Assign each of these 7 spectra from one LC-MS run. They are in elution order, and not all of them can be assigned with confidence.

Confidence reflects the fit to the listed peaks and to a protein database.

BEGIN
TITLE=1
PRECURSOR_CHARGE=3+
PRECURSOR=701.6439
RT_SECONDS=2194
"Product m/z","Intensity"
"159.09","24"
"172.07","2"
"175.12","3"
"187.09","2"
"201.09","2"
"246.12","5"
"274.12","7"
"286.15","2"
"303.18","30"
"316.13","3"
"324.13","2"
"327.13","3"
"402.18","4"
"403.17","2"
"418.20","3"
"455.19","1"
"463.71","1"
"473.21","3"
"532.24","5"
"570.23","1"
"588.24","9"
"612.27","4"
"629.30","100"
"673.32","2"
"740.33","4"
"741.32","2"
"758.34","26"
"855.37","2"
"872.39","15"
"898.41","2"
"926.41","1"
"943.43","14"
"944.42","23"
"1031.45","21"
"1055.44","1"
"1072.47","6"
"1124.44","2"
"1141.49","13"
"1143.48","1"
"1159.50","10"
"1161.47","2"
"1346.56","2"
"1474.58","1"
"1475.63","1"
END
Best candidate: TYHADIGNAESWEPNDQR
Conf.: moderate
Observed mass: 2101.910 Da
Fragment ions: 159.09 imm(W); 172.07 int GN; 175.12 y1; 201.09 int AE; 246.12 int SW-CO; 274.12 int SW; 286.15 y2-NH3; 303.18 y2; 316.13 int WE; 324.13 int HAD; 327.13 int PND; 402.18 b3; 418.20 y3; 473.21 b4; 532.24 y4; 570.23 b5-H2O; 588.24 b5; 612.27 y5-NH3; 629.30 y5; 740.33 b7-H2O; 741.32 y6-NH3; 758.34 b7; 855.37 b8-NH3; 872.39 b8; 943.43 b9; 944.42 y7; 1031.45 y8; 1055.44 b10-NH3; 1072.47 b10; 1141.49 b11-H2O; 1143.48 y9-NH3; 1159.50 b11

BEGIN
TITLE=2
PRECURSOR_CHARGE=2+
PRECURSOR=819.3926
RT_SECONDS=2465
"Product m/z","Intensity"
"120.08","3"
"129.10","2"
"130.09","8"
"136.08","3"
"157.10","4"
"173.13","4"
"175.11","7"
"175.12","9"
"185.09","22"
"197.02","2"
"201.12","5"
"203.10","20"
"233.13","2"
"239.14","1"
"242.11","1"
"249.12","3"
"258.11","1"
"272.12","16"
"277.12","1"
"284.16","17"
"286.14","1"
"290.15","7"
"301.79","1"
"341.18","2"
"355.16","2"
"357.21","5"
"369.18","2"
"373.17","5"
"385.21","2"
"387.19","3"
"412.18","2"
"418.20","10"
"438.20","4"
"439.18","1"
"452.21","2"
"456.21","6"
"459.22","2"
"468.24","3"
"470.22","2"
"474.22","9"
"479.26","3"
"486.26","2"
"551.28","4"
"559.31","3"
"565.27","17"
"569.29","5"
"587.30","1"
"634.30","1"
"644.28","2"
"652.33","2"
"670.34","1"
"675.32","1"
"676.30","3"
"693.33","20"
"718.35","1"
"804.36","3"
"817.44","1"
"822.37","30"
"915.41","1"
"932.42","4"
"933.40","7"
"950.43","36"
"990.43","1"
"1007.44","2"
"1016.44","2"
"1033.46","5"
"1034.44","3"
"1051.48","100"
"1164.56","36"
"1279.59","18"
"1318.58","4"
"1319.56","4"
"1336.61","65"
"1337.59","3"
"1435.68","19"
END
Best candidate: TTVGDITQEQFQDR
Conf.: very strong
Chemical formula: C68H108N20O27
Observed mass: 1636.771 Da
Peptide ends: one end was not made by the enzyme
Fragment ions: 120.08 imm(F); 129.10 int VG-CO; 157.10 int VG; 173.13 int TV-CO; 175.11 a2; 175.12 y1; 185.09 b2-H2O; 201.12 int TV; 203.10 b2; 258.11 int QE; 272.12 int VGD; 284.16 b3-H2O; 286.14 int GDI; 290.15 y2; 341.18 b4-H2O; 373.17 int TVGD; 385.21 int VGDI; 387.19 int GDIT; 418.20 y3; 456.21 b5-H2O; 474.22 b5; 559.31 a6; 565.27 y4; 569.29 b6-H2O; 587.30 b6; 670.34 b7-H2O; 675.32 y5-H2O; 676.30 y5-NH3; 693.33 y5; 804.36 y6-H2O; 822.37 y6; 932.42 y7-H2O; 933.40 y7-NH3; 950.43 y7; 1033.46 y8-H2O; 1034.44 y8-NH3; 1051.48 y8; 1164.56 y9; 1279.59 y10; 1336.61 y11; 1435.68 y12

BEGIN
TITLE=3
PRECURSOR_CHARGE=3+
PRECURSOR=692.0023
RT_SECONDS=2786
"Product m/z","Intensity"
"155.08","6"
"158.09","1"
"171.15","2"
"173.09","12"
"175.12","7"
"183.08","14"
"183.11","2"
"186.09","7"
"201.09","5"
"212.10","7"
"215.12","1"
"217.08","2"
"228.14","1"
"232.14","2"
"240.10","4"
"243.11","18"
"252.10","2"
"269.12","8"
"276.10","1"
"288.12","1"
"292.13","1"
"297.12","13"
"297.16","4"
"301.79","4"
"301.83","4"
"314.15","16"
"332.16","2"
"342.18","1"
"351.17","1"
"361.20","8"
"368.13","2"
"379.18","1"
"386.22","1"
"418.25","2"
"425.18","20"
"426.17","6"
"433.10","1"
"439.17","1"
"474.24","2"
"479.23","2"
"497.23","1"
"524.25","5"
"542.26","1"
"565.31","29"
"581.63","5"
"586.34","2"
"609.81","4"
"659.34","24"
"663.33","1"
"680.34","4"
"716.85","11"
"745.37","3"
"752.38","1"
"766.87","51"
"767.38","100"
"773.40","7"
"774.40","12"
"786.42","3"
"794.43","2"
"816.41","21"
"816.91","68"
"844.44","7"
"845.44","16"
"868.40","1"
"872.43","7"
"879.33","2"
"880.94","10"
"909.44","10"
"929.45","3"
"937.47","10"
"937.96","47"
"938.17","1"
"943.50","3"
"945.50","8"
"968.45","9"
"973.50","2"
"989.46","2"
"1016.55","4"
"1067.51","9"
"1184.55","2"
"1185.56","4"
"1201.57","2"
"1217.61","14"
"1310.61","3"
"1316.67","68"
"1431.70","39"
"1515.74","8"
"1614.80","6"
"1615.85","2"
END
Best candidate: EAGGQVTDVN[-17.0265]GNRLDFSVGR
Conf.: very weak
Lower-ranked matches: EAGGQVTDVNGN[-17.0265]RLDFSVGR [very weak]
The fragments leave the site open.
Observed mass: 2072.985 Da
Fragment ions for the leading candidate: 158.09 y1-NH3; 173.09 a2; 175.12 y1; 183.08 b2-H2O; 186.09 int AGG; 201.09 b2; 215.12 y2-NH3; 232.14 y2; 240.10 b3-H2O; 243.11 int GGQ; 297.12 b4-H2O; 314.15 int AGGQ; 332.16 y6-NH3 2+; 342.18 int GGQV; 418.25 y4; 425.18 b5-H2O; 524.25 b6-H2O; 542.26 b6; 565.31 y5; 680.34 y6; 766.87 y14 2+; 816.41 y15 2+; 937.47 y18 2+; 1217.61 y11; 1316.67 y12; 1431.70 y13; 1515.74 y14-NH3; 1614.80 y15-NH3

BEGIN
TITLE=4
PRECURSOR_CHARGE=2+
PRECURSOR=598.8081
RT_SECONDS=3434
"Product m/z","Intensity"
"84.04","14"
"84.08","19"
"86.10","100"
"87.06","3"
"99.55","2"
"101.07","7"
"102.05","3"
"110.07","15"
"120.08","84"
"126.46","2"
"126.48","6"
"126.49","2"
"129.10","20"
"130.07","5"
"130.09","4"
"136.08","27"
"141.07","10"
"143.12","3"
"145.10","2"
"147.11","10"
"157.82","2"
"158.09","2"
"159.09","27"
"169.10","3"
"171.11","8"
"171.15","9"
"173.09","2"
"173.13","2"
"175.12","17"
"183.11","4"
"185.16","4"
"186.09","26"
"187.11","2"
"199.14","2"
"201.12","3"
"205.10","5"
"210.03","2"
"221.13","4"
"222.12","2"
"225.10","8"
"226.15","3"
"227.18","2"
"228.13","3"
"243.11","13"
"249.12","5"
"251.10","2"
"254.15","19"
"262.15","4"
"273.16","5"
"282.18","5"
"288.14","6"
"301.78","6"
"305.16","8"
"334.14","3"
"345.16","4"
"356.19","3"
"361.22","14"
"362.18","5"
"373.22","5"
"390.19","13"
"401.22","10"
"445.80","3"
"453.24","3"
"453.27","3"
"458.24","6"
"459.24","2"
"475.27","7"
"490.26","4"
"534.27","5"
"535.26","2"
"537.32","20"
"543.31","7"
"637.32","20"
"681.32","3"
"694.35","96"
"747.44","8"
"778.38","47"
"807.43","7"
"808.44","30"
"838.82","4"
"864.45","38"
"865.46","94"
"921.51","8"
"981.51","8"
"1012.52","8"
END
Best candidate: GGAFGIGFEVSR
Conf.: very strong
Chemical formula: C54H81N15O16
Observed mass: 1195.602 Da
Peptide ends: one end was not made by the enzyme
Fragment ions: 84.04 imm(E-H2O); 86.10 imm(L/I); 87.06 a2; 102.05 imm(E); 120.08 imm(F); 175.12 y1; 186.09 b3; 228.13 int GIG; 262.15 y2; 334.14 int GFE; 361.22 y3; 490.26 y4; 637.32 y5; 694.35 y6; 807.43 y7; 864.45 y8

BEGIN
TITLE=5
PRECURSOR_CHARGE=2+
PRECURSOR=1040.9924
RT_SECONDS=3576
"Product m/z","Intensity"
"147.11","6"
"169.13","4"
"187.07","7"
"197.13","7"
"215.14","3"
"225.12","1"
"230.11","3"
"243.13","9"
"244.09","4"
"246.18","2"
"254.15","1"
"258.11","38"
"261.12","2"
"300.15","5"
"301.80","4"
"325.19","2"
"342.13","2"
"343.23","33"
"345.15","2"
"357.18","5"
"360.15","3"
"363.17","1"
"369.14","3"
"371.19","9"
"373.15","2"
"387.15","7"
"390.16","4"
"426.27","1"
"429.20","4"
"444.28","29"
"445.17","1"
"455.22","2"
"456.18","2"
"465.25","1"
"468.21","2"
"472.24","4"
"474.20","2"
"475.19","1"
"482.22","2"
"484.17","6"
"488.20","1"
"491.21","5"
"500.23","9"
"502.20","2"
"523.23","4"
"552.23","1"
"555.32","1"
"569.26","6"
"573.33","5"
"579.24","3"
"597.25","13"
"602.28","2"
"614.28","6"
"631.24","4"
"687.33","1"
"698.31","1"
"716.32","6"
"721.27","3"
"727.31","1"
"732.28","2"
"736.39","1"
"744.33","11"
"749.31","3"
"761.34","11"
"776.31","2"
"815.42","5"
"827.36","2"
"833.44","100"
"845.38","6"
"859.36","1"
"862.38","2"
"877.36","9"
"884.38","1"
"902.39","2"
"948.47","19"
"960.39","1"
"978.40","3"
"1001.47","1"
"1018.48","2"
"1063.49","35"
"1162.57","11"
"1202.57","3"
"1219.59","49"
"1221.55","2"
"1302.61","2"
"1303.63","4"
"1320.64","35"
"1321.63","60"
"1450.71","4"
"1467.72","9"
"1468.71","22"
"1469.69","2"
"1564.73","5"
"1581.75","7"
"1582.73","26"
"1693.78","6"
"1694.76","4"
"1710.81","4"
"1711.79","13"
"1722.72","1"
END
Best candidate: AGEIENFTGVN[+0.9840]DPYETPVK
Conf.: very strong
Chemical formula: C92H137N21O34
Observed mass: 2079.970 Da
Fragment ions: 147.11 y1; 169.13 int PV-CO; 187.07 int GE; 197.13 int PV; 215.14 int EI-CO; 225.12 int EI-H2O; 230.11 a3; 243.13 int EI; 244.09 int EN; 246.18 y2; 258.11 b3; 261.12 int PY; 300.15 int GEI; 343.23 y3; 345.15 int NFT-H2O; 357.18 int IEN; 363.17 int NFT; 371.19 b4; 387.15 int GVN[+0.9840]D; 426.27 y4-H2O; 429.20 int GEIE; 444.28 y4; 472.24 a5; 482.22 b5-H2O; 491.21 int PYET; 500.23 b5; 555.32 y5-H2O; 573.33 y5; 597.25 b6-NH3; 614.28 b6; 687.33 int PYETPV; 736.39 y6; 744.33 b7-NH3; 761.34 b7; 815.42 y7-H2O; 833.44 y7; 845.38 b8-NH3; 902.39 b9-NH3; 948.47 y8; 1001.47 b10-NH3; 1018.48 b10; 1063.49 y9; 1162.57 y10; 1202.57 y11-NH3; 1219.59 y11; 1302.61 y12-H2O; 1303.63 y12-NH3; 1320.64 y12; 1467.72 y13; 1564.73 y14-NH3; 1581.75 y14; 1693.78 y15-NH3; 1710.81 y15

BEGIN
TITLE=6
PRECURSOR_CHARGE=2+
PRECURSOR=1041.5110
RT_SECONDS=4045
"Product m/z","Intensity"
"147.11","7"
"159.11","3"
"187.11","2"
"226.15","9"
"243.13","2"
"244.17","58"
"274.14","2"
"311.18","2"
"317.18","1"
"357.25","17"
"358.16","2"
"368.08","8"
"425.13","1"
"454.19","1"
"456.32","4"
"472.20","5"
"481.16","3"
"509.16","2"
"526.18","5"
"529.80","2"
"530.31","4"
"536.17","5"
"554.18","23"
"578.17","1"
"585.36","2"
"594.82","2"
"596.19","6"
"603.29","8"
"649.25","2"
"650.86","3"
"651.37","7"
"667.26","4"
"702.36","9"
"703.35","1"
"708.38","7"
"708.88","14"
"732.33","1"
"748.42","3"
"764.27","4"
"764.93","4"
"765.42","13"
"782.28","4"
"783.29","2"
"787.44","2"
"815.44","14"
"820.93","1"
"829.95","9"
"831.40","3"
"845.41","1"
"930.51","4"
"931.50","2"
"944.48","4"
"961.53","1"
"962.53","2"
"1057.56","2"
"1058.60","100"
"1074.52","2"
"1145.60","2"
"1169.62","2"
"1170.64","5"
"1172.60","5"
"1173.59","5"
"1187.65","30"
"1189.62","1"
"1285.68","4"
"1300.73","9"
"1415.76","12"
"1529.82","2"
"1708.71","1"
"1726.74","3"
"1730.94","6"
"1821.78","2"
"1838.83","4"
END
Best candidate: SVSC[+47.9847]ELDLEPGRYEVLPK
Conf.: strong
Chemical formula: C89H144N22O33S
Observed mass: 2081.007 Da
Fragment ions: 159.11 a2; 187.11 b2; 226.15 y2-H2O; 243.13 int EL; 244.17 y2; 274.14 b3; 311.18 int PGR; 357.25 y3; 358.16 int ELD; 368.08 int SC[+47.9847]E; 425.13 b4; 456.32 y4; 481.16 int SC[+47.9847]EL; 509.16 int C[+47.9847]ELD; 526.18 a5; 529.80 y9 2+; 536.17 b5-H2O; 554.18 b5; 585.36 y5; 603.29 int PGRYE; 649.25 b6-H2O; 650.86 y11 2+; 667.26 b6; 702.36 int PGRYEV; 708.38 y12 2+; 748.42 y6; 764.27 b7-H2O; 764.93 y13 2+; 782.28 b7; 820.93 y14-NH3 2+; 961.53 y8; 1058.60 y9; 1169.62 y10-H2O; 1187.65 y10; 1300.73 y11; 1415.76 y12; 1708.71 b15-NH3; 1838.83 b16

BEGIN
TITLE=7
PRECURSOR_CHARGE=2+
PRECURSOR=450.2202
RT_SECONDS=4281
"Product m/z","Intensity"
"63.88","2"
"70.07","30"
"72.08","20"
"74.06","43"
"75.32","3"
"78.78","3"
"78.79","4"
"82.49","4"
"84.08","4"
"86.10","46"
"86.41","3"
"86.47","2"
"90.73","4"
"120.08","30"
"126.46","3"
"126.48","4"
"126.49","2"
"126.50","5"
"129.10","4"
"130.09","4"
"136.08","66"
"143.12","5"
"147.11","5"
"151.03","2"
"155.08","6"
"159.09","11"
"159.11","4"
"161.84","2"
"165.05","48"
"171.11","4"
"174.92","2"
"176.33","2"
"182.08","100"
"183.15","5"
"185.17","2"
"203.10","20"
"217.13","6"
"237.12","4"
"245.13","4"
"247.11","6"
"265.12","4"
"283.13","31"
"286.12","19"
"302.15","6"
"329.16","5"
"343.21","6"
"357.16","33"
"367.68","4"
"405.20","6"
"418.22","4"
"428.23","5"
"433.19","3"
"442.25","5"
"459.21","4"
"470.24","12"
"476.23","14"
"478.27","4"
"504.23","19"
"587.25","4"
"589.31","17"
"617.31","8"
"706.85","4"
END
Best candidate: FPGMAITY
Conf.: very strong
Chemical formula: C43H62N8O11S
Observed mass: 898.426 Da
Peptide ends: one end was not made by the enzyme
Fragment ions: 70.07 imm(P); 74.06 imm(T); 86.10 imm(L/I); 120.08 imm(F); 136.08 imm(Y); 155.08 int PG; 182.08 y1; 217.13 a2; 245.13 b2; 265.12 y2-H2O; 283.13 y2; 286.12 int PGM; 302.15 b3; 357.16 int PGMA; 405.20 a4; 433.19 b4; 470.24 int PGMAI; 476.23 a5; 504.23 b5; 589.31 a6; 617.31 b6

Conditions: The sample material stems from Sordaria macrospora. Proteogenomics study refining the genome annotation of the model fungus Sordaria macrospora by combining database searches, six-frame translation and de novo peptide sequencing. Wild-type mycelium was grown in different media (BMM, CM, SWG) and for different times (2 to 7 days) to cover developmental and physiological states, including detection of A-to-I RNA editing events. The sample: strain: R19027 (wild type); genotype: wild type; genome: PRJNA391581; material: mycelium; time: 7 days; medium: BMM liquid medium; method: trypsin digestion, pH 8. The protease here was trypsin.